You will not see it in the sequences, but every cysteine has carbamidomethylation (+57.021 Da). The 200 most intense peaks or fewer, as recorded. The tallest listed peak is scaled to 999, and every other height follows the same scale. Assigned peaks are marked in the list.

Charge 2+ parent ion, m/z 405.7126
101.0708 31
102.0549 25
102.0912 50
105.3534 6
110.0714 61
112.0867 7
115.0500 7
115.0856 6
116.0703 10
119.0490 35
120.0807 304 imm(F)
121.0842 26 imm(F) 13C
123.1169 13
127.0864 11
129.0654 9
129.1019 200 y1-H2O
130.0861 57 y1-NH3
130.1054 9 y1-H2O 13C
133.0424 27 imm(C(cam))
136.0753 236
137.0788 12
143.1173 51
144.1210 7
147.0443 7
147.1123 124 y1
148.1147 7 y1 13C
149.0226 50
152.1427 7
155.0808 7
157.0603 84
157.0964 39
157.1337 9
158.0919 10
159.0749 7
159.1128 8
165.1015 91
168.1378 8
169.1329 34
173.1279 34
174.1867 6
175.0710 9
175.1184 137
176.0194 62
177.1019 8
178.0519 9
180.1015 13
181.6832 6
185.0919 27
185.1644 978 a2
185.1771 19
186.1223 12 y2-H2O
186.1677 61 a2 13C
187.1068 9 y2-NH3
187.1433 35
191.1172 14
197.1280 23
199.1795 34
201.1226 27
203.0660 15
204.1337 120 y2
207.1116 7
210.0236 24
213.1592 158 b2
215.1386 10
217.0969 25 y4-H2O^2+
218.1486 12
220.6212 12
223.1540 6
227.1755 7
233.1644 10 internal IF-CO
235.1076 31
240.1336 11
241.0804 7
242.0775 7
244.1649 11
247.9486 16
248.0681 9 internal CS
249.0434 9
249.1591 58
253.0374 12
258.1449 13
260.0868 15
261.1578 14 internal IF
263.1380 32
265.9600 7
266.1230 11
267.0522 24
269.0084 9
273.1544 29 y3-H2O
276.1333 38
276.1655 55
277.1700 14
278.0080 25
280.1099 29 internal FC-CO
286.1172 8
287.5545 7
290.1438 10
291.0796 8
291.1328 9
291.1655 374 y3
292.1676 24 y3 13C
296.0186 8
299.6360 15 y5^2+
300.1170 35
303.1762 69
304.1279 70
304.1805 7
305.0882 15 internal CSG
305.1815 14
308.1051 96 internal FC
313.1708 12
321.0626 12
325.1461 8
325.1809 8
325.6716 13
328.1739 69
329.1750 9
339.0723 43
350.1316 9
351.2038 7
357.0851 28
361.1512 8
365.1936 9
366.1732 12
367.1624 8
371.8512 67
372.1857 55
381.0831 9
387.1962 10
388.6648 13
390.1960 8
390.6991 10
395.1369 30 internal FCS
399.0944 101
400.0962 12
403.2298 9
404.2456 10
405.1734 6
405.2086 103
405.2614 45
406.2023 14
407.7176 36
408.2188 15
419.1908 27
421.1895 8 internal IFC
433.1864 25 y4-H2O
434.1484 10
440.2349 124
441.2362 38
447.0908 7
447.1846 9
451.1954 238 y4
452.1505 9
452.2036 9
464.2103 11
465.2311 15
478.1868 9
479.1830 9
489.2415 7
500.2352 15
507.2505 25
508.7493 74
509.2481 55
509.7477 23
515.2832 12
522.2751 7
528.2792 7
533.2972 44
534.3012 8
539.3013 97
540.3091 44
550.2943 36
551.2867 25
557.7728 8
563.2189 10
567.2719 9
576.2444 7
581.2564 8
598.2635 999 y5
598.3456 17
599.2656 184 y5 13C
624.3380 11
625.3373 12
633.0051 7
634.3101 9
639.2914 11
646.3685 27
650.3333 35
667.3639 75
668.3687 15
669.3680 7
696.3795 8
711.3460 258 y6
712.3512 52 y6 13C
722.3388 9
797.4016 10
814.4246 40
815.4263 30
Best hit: VIFCSGK (confident)
Formula: C36H59N9O10S; Monoisotopic mass: 809.4106 Da; Intensity explained: 53%; Protein: Probable 2-oxoadipate dehydrogenase complex component E1 homolog (odhA, Q54VG0); Location: 785-791; Measured neutral mass: 809.411 Da

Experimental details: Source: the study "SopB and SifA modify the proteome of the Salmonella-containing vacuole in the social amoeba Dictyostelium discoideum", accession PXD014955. Species listed for the study: Dictyostelium discoideum and Salmonella enterica subsp. enterica serovar Typhimurium str. 14028S. Vacuole-enriched fractions run on NuPAGE 4-12% gel, each lane cut into 10 slices, reduced, alkylated, in-gel trypsin digestion, C18 desalting; nano-LC (EASY-nLC 1000, 15 cm C18, 30 min gradient) on Q Exactive Plus, DDA top-10 HCD. The sample: fraction: gel slice 3. enzyme=trypsin. Fragmentation was done with HCD.